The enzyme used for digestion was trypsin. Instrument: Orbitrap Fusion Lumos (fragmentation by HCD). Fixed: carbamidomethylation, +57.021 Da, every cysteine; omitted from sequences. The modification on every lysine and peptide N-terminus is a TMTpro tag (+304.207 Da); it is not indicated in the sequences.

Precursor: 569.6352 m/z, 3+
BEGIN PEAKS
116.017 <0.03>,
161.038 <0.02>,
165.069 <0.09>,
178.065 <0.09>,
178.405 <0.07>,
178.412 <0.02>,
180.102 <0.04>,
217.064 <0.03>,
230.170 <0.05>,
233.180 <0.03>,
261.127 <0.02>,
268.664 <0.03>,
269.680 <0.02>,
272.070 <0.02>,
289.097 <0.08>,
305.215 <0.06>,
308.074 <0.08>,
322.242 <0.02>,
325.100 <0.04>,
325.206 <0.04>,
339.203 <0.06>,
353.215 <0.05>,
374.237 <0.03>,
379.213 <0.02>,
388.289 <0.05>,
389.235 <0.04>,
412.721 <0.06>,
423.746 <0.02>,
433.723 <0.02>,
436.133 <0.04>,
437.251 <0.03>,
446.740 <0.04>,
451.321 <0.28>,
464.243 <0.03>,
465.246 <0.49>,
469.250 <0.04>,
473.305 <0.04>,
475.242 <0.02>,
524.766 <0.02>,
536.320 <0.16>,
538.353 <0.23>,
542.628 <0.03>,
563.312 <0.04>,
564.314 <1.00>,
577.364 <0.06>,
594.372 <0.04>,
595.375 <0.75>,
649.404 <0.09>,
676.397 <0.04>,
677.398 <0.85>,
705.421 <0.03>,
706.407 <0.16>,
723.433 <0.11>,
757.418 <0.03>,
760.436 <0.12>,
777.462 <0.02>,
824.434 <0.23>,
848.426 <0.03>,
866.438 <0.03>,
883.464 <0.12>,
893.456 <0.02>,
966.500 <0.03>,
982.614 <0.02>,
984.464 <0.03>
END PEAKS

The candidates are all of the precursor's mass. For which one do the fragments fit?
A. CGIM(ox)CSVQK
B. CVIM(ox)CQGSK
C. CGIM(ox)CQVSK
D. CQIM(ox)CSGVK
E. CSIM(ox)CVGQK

B. Matches (b and y ions) = 2 for A, 11 for B, 4 for C, 2 for D and 2 for E.

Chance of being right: 99%
Peak labels: int(IM(ox)) = 261.127, y2^2+ = 269.680, int(CQ) = 289.097, tag ion = 305.215, int(M(ox)C) = 308.074, y4-18^2+ = 353.215, y5-17^2+ = 433.723, int(M(ox)CQ) = 436.133, a1 = 437.251, y1 = 451.321, b1 = 465.246, a2 = 536.320, y2 = 538.353, b2 = 564.314, y3-18 = 577.364, y3 = 595.375, a3 = 649.404, b3 = 677.398, y4-18 = 705.421, y4-17 = 706.407, y4 = 723.433, b4-64 = 760.436, b4 = 824.434, y5-17 = 866.438, y5 = 883.464, y6-64 = 966.500, b5 = 984.464